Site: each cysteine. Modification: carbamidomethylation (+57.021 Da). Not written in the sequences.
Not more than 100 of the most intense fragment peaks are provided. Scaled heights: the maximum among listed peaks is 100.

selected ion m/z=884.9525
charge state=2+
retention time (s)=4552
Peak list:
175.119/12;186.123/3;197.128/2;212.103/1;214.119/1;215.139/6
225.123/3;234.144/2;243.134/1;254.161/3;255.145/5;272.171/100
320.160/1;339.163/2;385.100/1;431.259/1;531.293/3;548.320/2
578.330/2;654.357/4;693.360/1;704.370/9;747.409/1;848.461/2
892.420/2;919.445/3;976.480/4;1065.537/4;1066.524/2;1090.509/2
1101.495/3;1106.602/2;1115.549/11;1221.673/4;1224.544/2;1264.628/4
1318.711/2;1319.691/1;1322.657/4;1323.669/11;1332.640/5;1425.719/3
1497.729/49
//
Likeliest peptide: GYVLRDPQADGLPDPR, very likely
Molecular formula: C77H121N23O25
Theoretical neutral mass: 1767.8904 Da
Backbone bonds with an ion: 5 of 15
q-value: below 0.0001
Order not fixed by the main ion series: G1-V3, L4-D6, P7-D10, G11-D14
Fragment assignments: 175.119 [y1], 272.171 [y2], 654.357 [y6], 1065.537 [y10], 320.160 [b3], 704.370 [b6], 1115.549 [b10], 1497.729 [b14], 254.161 [y2-H2O], 255.145 [y2-NH3]

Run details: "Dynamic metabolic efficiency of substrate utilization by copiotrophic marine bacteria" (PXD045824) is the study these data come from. The study covers Alteromonas macleodii and Ruegeria pomeroyi DSS-3. The digest was prepared with trypsin. Instrument | Orbitrap Fusion.